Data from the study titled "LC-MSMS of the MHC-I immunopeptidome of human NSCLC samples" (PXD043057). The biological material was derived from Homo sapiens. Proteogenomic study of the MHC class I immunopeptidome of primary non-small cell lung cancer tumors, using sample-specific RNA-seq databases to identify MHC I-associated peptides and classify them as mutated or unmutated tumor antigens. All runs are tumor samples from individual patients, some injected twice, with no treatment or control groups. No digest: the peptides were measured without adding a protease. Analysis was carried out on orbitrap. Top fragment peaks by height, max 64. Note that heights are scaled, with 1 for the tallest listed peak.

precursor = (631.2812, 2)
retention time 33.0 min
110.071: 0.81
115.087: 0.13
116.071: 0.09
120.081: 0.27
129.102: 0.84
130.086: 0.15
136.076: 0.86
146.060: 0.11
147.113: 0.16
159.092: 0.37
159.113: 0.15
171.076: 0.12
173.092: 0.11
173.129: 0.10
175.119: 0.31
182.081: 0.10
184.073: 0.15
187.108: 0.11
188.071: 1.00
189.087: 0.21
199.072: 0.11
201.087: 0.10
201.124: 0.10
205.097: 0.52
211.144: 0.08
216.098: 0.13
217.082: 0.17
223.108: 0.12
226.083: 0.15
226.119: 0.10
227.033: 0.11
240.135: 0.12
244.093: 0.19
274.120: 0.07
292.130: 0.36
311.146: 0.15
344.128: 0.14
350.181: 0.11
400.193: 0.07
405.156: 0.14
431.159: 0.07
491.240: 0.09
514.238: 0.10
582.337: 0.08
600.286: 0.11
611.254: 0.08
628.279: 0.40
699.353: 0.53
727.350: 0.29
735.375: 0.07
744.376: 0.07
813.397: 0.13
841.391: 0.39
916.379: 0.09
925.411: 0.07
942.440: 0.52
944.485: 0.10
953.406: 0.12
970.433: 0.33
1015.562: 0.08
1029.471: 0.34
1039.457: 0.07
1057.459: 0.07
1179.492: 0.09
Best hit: NERNNVNESW - 0.99
PTMs: none
Chemical formula: C51H76N18O20
Mass error: -0.4 ppm
Backbone bonds with an ion: 8 of 9
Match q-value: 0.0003
Protein: SERTA domain-containing protein 4 (SERTAD4, Q9NUC0)
Taxon: Homo sapiens
Precursor neutral mass: 1260.548 Da
Stretches of unproven order: N1-E2
Peak labels: 159.092 = W immonium, 205.097 = y1, 216.098 = a2, 226.083 = b2-H2O, 244.093 = b2, 274.120 = y2-H2O, 292.130 = y2, 400.193 = b3, 514.238 = b4, 600.286 = a5, 611.254 = b5-NH3, 628.279 = b5, 699.353 = a6, 727.350 = b6, 813.397 = a7, 841.391 = b7, 942.440 = a8, 953.406 = b8-NH3, 970.433 = b8, 1029.471 = a9, 1039.457 = b9-H2O, 1057.459 = b9